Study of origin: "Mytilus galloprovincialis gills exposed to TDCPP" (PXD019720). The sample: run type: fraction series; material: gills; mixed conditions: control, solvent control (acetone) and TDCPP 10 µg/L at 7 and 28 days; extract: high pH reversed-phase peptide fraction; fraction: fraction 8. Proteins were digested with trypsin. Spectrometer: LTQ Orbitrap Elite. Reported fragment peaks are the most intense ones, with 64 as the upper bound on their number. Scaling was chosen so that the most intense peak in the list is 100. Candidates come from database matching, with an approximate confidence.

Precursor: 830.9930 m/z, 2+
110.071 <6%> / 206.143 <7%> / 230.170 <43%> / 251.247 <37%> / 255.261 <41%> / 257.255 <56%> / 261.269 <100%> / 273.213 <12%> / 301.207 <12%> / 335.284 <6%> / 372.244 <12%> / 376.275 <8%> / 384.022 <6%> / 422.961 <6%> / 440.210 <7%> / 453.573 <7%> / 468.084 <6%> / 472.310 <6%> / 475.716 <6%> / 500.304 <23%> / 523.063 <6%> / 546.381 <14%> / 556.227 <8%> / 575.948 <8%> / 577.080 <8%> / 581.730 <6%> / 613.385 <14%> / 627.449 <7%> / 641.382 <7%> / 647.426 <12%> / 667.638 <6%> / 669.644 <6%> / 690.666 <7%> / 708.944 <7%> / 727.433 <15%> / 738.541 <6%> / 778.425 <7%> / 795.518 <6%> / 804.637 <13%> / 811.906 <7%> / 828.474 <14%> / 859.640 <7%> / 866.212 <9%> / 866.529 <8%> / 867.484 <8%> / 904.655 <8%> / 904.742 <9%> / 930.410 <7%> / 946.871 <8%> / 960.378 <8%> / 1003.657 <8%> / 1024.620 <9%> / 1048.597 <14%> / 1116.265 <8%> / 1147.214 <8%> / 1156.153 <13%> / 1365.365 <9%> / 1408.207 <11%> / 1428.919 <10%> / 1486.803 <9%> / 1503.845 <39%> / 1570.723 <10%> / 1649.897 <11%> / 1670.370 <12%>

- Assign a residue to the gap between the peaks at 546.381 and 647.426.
  The gap is 101.045, which matches threonine (T), residue mass 101.048.

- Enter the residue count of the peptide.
  The peptide has 11 residues.

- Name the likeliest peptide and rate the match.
  (+229.16)-AAQLNTWTGLK(+229.16) [99%]

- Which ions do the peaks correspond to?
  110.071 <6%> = unknown / 206.143 <7%> = unknown / 230.170 <43%> = whole tag / 251.247 <37%> = unknown / 255.261 <41%> = unknown / 257.255 <56%> = unknown / 261.269 <100%> = unknown / 273.213 <12%> = a1 / 301.207 <12%> = b1 / 335.284 <6%> = unknown / 372.244 <12%> = b2 / 376.275 <8%> = y1 / 384.022 <6%> = unknown / 422.961 <6%> = unknown / 440.210 <7%> = unknown / 453.573 <7%> = unknown / 468.084 <6%> = unknown / 472.310 <6%> = a3 / 475.716 <6%> = unknown / 500.304 <23%> = b3 / 523.063 <6%> = unknown / 546.381 <14%> = y3 / 556.227 <8%> = unknown / 575.948 <8%> = unknown / 577.080 <8%> = unknown / 581.730 <6%> = unknown / 613.385 <14%> = b4 / 627.449 <7%> = unknown / 641.382 <7%> = unknown / 647.426 <12%> = y4 / 667.638 <6%> = unknown / 669.644 <6%> = unknown / 690.666 <7%> = unknown / 708.944 <7%> = unknown / 727.433 <15%> = b5 / 738.541 <6%> = unknown / 778.425 <7%> = unknown / 795.518 <6%> = unknown / 804.637 <13%> = unknown / 811.906 <7%> = unknown / 828.474 <14%> = b6 / 859.640 <7%> = unknown / 866.212 <9%> = unknown / 866.529 <8%> = unknown / 867.484 <8%> = unknown / 904.655 <8%> = unknown / 904.742 <9%> = unknown / 930.410 <7%> = unknown / 946.871 <8%> = unknown / 960.378 <8%> = unknown / 1003.657 <8%> = unknown / 1024.620 <9%> = unknown / 1048.597 <14%> = y7 / 1116.265 <8%> = unknown / 1147.214 <8%> = unknown / 1156.153 <13%> = unknown / 1365.365 <9%> = unknown / 1408.207 <11%> = unknown / 1428.919 <10%> = unknown / 1486.803 <9%> = unknown / 1503.845 <39%> = unknown / 1570.723 <10%> = unknown / 1649.897 <11%> = unknown / 1670.370 <12%> = unknown

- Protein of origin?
  Phosphoribosylaminoimidazole carboxylase / phosphoribosylaminoimidazole-succinocarboxamide synthase (MGAL_10B064041, A0A8B6DDU4), residues 405 to 415.